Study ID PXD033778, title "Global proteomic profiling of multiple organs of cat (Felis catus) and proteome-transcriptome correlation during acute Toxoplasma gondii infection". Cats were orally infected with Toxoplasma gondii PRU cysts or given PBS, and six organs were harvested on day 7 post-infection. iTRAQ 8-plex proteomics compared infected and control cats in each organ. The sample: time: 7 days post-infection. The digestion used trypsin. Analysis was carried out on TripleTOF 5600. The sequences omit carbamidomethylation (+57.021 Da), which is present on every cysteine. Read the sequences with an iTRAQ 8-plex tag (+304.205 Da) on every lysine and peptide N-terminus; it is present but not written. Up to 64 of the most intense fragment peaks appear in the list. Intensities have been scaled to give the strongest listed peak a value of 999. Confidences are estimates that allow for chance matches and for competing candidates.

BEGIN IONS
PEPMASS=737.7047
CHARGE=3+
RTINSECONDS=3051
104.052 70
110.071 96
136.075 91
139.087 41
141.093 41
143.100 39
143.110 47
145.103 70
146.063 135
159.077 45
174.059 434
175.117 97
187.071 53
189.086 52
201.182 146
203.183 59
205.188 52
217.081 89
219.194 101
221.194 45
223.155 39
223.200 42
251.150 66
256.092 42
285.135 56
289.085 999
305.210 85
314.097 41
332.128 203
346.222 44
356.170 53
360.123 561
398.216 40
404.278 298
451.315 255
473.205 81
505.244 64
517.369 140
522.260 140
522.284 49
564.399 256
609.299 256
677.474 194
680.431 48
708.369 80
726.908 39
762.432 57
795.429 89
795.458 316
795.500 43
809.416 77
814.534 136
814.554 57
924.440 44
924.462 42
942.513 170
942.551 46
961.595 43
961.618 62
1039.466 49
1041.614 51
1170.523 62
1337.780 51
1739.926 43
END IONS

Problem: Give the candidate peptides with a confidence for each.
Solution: VLYDFVMDDTVSPYSR
Posterior probability: 99%
Not ruled out: -

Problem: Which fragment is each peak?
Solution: immonium M 104.052; immonium Y 136.075; y1 175.117; b1 404.278; y4-NH3 505.244; b2 517.369; y4 522.260; y5 609.299; b3 680.431; y6 708.369; b4 795.458; y7 809.416; y8 924.440; b5 942.513; y9 1039.466; y10 1170.523

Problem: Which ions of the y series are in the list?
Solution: y1, y4, y5, y6, y7, y8, y9 and y10.

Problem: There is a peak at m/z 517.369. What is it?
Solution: The peak at m/z 517.369 is the ion b2, which here means the first 2 residues (VL), charge 1+.

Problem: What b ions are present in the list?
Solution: b1, b2, b3, b4 and b5.